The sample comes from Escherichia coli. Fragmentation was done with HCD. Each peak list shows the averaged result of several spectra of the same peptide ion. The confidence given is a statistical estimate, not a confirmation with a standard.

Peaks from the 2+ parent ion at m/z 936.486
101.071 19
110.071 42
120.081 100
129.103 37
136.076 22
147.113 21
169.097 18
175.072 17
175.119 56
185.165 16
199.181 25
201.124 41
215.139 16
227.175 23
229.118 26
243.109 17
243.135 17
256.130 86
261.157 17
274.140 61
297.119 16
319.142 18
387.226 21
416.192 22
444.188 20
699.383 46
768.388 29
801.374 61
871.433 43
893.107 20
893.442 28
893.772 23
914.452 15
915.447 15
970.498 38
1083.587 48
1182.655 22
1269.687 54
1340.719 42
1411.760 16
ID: AAFGNAASVLVGDFIYTR [almost certain, 99%]
Mods: none; Chemical formula: C86H130N22O25; Species: Escherichia coli
Peak identities: 120.081 = immonium F; 136.076 = immonium Y; 175.119 = y(1); 243.109 = int. GNA; 319.142 = int. FGN; 444.188 = b(5)-NH3; 699.383 = y(5); 871.433 = y(7); 970.498 = y(8); 1083.587 = y(9); 1182.655 = y(10); 1269.687 = y(11); 1340.719 = y(12); 1411.760 = y(13)